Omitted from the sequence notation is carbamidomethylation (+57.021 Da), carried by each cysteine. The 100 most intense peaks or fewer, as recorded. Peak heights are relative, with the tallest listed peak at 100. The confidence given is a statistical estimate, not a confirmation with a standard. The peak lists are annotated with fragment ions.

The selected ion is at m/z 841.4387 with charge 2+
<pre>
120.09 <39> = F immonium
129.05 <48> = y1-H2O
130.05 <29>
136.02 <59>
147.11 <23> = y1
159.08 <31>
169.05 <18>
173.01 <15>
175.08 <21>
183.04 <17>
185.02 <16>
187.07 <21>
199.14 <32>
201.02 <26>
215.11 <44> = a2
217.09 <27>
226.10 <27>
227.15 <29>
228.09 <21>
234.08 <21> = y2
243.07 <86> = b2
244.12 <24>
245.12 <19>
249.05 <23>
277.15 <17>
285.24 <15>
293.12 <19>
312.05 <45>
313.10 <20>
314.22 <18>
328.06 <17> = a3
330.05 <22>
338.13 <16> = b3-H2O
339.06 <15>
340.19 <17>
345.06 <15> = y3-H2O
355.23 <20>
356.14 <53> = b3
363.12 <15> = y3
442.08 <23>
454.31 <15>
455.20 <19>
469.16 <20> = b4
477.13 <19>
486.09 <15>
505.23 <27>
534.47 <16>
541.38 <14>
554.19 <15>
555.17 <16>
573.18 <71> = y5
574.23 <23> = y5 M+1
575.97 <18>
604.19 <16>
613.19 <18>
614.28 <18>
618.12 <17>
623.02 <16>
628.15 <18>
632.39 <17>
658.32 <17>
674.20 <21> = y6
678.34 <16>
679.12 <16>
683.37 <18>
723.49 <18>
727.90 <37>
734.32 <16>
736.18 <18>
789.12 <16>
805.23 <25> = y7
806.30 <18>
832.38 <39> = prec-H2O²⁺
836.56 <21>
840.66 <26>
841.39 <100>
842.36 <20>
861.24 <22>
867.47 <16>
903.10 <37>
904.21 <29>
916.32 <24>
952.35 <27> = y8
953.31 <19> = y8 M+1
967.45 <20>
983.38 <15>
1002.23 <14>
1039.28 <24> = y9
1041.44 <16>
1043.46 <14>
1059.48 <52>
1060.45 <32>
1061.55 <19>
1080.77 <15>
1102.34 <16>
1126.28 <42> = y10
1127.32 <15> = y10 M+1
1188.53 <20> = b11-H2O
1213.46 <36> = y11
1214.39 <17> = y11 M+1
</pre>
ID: ELLLSSSFMTPIESK
P(correct): 0.99
Molecular formula: C75H124N16O25S
Calculated mass: 1680.8644 Da
Explained intensity: 32%
Bonds covered: 12 of 14
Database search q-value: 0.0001
Observed mass: 1680.863 Da

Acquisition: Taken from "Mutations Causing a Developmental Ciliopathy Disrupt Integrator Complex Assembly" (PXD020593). Organisms in this study: Drosophila melanogaster and Homo sapiens. Recorded for this sample: strain: S2. Enzyme used for proteolysis: trypsin. Instrument: Orbitrap Fusion. The fragment scans are low resolution (about ±0.5 m/z).